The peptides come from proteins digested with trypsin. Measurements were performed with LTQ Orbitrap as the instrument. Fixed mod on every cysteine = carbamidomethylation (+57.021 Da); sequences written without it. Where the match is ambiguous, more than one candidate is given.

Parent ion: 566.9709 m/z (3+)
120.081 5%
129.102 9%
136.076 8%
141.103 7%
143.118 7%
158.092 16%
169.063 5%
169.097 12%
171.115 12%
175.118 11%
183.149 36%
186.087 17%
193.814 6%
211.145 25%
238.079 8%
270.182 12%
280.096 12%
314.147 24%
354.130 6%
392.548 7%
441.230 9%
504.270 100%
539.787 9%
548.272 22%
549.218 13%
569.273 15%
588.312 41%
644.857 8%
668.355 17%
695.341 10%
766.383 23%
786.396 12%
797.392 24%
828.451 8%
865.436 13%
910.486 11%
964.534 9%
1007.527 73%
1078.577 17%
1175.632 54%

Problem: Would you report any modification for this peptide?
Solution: No reportable modification.

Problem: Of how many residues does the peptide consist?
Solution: 15 residues long.

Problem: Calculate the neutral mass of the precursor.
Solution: 1697.891 Da = 3 × (m/z − 1.00728).

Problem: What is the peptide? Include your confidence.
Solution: {"NAQPLPAPLEVQHER": "very high, 99%"}

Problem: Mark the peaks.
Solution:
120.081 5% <?>
129.102 9% <?>
136.076 8% <?>
141.103 7% <internal-PA-CO>
143.118 7% <?>
158.092 16% <a2>
169.063 5% <b2-NH3>
169.097 12% <internal-PA>
171.115 12% <?>
175.118 11% <y1>
183.149 36% <internal-PL-CO>
186.087 17% <b2>
193.814 6% <?>
211.145 25% <internal-PL>
238.079 8% <?>
270.182 12% <?>
280.096 12% <?>
314.147 24% <b3>
354.130 6% <?>
392.548 7% <?>
441.230 9% <?>
504.270 100% <y8++>
539.787 9% <y9++>
548.272 22% <?>
549.218 13% <?>
569.273 15% <y4>
588.312 41% <y10++>
644.857 8% <y11++>
668.355 17% <y5>
695.341 10% <?>
766.383 23% <?>
786.396 12% <?>
797.392 24% <y6>
828.451 8% <?>
865.436 13% <?>
910.486 11% <y7>
964.534 9% <?>
1007.527 73% <y8>
1078.577 17% <y9>
1175.632 54% <y10>

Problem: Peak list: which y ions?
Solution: y1, y4, y5, y6, y7, y8, y9, y10 and y11.